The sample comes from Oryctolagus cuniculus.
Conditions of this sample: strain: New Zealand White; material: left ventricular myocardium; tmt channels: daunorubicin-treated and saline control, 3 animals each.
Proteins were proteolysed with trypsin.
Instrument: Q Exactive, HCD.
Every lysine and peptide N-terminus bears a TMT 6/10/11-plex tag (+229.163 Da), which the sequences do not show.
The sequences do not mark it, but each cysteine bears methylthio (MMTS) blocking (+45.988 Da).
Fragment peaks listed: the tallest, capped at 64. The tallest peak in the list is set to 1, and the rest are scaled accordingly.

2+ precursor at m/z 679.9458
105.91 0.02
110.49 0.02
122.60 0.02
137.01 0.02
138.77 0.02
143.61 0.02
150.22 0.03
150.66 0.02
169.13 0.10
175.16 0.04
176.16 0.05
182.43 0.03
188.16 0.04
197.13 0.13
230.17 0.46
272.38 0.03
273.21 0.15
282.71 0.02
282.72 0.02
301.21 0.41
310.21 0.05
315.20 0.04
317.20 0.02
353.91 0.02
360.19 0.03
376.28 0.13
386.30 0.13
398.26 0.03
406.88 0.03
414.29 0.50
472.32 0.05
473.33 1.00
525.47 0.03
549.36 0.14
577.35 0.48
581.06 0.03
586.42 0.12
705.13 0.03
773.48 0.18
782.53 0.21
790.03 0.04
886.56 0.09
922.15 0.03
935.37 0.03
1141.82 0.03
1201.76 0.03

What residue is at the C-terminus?
It is lysine (K).

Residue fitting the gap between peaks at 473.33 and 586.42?
The gap comes to 113.09. The residue that fits is leucine or isoleucine (L/I), residue mass 113.08.

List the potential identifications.
ALYPVIPK (prob. 99%)

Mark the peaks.
169.13: int PV-CO; 197.13: int PV; 230.17: tag ion; 273.21: a1; 301.21: b1; 310.21: int PVI; 360.19: int YPV; 376.28: y1; 386.30: a2; 414.29: b2; 473.33: y2; 549.36: a3; 577.35: b3; 586.42: y3; 773.48: b5; 782.53: y5; 886.56: b6

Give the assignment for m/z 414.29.
m/z 414.29 is b2: the first 2 residues (AL), charge 1+.

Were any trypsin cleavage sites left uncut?
None present.

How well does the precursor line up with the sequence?
A theoretical m/z of 679.9442 puts the error at +2.3 ppm.

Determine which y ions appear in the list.
y1, y2, y3 and y5.